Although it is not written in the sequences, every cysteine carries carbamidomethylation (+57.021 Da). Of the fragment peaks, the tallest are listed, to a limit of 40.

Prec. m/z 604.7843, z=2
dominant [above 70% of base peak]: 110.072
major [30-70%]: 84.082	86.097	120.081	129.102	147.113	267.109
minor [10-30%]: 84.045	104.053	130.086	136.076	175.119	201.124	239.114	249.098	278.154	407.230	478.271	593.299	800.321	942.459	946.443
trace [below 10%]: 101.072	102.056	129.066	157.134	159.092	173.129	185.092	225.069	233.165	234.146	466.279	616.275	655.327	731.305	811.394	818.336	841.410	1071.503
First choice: HETTFN[+0.9840]SIMK
Assignment confidence: secure, 99%
Share of listed intensity explained: 82% | Bonds covered: 8 of 9 | Residues the ladder does not order: T4-F5
Peak labels:
- 84.045: Imm-E-18
- 84.082: Imm-K-17
- 86.097: Imm-L/I
- 102.056: Imm-E
- 104.053: Imm-M
- 110.072: Imm-H
- 120.081: Imm-F
- 129.102: y1-18
- 130.086: y1-17
- 147.113: y1
- 173.129: int SI-28
- 201.124: int SI
- 239.114: a2
- 249.098: b2-18
- 267.109: b2
- 278.154: y2
- 478.271: y4
- 593.299: y5
- 616.275: b5
- 731.305: b6
- 800.321: b7-18
- 818.336: b7
- 841.410: y7
- 942.459: y8
- 1071.503: y9

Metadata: Origin (species): Homo sapiens. Acquired with HCD fragmentation.